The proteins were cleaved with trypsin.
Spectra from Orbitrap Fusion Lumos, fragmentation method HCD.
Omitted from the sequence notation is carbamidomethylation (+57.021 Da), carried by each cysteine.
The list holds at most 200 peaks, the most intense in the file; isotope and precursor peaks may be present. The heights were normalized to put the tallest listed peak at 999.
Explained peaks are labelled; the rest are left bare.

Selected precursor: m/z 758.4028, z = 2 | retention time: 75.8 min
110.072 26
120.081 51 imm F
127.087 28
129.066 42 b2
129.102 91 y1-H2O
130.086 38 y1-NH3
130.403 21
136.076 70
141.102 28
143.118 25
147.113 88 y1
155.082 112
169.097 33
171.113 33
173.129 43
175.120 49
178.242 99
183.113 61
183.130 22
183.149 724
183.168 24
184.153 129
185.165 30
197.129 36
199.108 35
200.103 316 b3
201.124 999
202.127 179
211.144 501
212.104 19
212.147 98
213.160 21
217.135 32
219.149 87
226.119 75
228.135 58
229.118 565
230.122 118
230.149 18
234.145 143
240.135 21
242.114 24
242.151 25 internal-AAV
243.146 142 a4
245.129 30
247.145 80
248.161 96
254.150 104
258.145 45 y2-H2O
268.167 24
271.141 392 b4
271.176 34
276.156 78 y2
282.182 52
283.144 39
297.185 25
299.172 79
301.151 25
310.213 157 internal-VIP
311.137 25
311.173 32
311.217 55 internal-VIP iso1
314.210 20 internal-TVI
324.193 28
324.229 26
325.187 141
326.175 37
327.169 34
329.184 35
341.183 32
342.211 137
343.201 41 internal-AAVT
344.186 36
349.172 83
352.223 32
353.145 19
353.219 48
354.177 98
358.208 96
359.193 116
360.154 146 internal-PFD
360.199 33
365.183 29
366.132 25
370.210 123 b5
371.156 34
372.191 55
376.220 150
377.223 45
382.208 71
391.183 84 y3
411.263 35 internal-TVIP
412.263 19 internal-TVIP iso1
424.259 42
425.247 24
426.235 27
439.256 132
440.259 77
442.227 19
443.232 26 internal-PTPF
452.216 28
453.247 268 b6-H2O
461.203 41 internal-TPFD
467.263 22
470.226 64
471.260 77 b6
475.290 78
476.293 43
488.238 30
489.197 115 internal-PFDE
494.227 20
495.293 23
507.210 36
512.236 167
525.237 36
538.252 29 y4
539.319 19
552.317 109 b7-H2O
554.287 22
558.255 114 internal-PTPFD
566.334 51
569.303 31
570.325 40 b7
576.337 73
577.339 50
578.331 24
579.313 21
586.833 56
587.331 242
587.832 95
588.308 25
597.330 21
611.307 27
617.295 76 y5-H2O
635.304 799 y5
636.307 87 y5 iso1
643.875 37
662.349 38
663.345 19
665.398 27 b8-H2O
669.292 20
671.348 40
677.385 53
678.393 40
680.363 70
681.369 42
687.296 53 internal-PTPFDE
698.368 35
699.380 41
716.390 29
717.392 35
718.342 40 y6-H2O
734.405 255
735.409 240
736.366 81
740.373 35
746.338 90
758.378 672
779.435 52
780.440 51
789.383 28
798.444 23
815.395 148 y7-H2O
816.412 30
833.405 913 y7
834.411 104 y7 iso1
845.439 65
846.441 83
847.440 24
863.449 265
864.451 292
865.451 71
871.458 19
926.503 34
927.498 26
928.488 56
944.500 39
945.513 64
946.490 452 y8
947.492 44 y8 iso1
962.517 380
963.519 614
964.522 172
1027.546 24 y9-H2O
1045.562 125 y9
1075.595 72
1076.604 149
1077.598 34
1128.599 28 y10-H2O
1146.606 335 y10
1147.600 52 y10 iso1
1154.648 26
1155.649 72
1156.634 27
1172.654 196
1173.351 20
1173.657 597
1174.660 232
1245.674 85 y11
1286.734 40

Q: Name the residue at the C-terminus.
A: Lysine, written K.

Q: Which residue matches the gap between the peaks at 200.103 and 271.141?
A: Observed difference: 71.038. Matching residue: alanine (A). Residue mass: 71.037.

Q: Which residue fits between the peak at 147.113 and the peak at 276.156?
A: Gap of 129.043 observed, consistent with residue mass 129.043 for glutamate (E).

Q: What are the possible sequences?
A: GAAAVTVIPTPFDEK - 0.90
Likely also present: DILPIVEGTTVQTK (2+), giving 229.12: b2, 248.16: y2, 376.22: y3, 439.26: b4, 475.29: y4, 576.34: y5, 677.39: y6, 734.41: y7, 863.45: y8, 962.52: y9, 1075.60: y10, 1172.65: y11